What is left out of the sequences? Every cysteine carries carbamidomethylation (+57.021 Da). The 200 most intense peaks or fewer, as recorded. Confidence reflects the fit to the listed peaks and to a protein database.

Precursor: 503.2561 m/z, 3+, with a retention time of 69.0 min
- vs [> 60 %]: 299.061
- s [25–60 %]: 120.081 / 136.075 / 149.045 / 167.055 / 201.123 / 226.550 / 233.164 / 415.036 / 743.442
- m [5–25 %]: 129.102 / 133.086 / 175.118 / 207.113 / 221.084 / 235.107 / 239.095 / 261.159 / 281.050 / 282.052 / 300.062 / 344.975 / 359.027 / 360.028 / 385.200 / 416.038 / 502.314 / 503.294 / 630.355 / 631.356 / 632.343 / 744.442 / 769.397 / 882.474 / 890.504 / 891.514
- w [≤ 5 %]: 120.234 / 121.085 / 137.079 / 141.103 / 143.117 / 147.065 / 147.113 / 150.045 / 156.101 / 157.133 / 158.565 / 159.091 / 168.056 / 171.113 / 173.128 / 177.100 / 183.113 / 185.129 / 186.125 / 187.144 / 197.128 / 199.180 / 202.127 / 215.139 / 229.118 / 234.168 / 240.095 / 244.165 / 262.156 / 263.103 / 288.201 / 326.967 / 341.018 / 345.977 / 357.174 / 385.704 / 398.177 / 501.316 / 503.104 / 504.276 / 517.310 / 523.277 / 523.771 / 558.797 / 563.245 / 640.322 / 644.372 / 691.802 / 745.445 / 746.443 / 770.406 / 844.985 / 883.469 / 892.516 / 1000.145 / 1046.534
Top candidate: DLYAYLHDQTLR
Certainty: 0.99
Other contenders: none in contention
Mods: none | Calculated mass: 1506.7467 Da | Error: -0.1 ppm | Matched intensity: 17% | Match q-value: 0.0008 | Order taken from the database: D1-L2, Q9-T10
Annotated peaks:
mz,ion
201.123,a2+
136.075,imm Y
175.118,y1+
769.397,y6+
385.200,y6++
882.474,y7+
632.343,y5+
517.310,y4+
770.406,y6+ isotope
523.277,y8++
229.118,b2+
137.079,imm Y isotope
202.127,a2+ isotope
288.201,y2+
385.704,y6++ isotope
558.797,y9++
640.322,y10++
883.469,y7+ isotope
186.125,y3-H2O++

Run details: Experimental condition: material: tomb wall material. Digestion: trypsin. The peptides were measured on Orbitrap Exploris 480.